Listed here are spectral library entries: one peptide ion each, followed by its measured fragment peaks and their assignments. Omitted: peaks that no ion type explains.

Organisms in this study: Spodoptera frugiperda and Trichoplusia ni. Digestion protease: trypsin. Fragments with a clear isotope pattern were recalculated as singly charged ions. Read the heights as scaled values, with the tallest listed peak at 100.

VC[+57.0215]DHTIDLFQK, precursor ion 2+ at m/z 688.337
(120.081 45)[F immonium] (129.102 39)[y1-H2O+] (130.086 27)[y1-NH3+] (147.113 38)[y1+]
(257.161 26)[y2-H2O+] (258.145 49)[y2-NH3+] (260.108 8)[b2+] (275.172 23)[y2+]
(276.064 8)[internal C[+57.0215]D] (276.134 10)[internal FQ] (421.178 8)[b7++] (422.243 12)[y3+]
(484.198 22)[a4+] (512.193 11)[b4+] (535.331 13)[y4+] (613.241 13)[b5+]
(630.298 10)[y10-NH3++] (650.351 9)[y5+] (763.435 8)[y6+] (841.357 100)[b7+]
(864.485 30)[y7+] (954.443 98)[b8+] (1001.542 9)[y8+] (1101.505 31)[b9+]
(1116.559 33)[y9+] (1276.601 68)[y10+]
Certainty: near certain, 99%

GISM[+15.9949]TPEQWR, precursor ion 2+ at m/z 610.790
(143.118 26)[a2+] (171.113 4)[b2+] (175.119 6)[y1+] (336.123 6)[internal SM[+15.9949]T]
(358.178 6)[y5++] (361.201 4)[y2+] (399.698 11)[y6-H2O++] (489.257 5)[y3+]
(516.733 11)[y8-H2O++] (618.308 4)[y4+] (715.355 100)[y5+] (816.399 38)[y6+]
(899.439 5)[y7-CH4SO+] (963.423 4)[y7+] (986.471 23)[y8-CH4SO+] (1050.465 27)[y8+]
Certainty: near certain, 99%

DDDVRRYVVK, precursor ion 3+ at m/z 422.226
(129.102 56)[y1-H2O+] (130.086 52)[y1-NH3+] (136.076 22)[Y immonium] (147.113 53)[y1+]
(203.067 15)[a2+] (231.061 12)[b2+] (379.184 23)[b6++] (575.328 10)[y9++]
(892.430 31)[a7+] (902.560 23)[y7-NH3+] (919.581 56)[y7+] (920.431 54)[b7+]
(991.495 100)[a8+] (1019.491 100)[b8+] (1034.612 27)[y8+] (1090.562 81)[a9+]
(1118.559 27)[b9+] (1149.641 22)[y9+] (1264.672 77)[prec+]
Certainty: near certain, 99%

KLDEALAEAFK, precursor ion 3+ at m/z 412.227
(120.081 36)[F immonium] (129.103 39)[y1-H2O+] (130.087 10)[y1-NH3+] (147.113 44)[y1+]
(173.093 9)[internal EA-CO] (201.087 31)[internal EA] (272.123 34)[internal AEA] (294.182 49)[y2+]
(316.113 7)[internal DEA] (357.214 8)[b3+] (365.220 53)[y3+] (429.200 11)[internal LDEA]
(476.251 22)[y4-H2O+] (486.256 29)[b4+] (494.263 36)[y4+] (557.292 80)[b5+]
(565.299 100)[y5+] (670.377 12)[b6+] (678.391 9)[y6+]
Certainty: near certain, 99%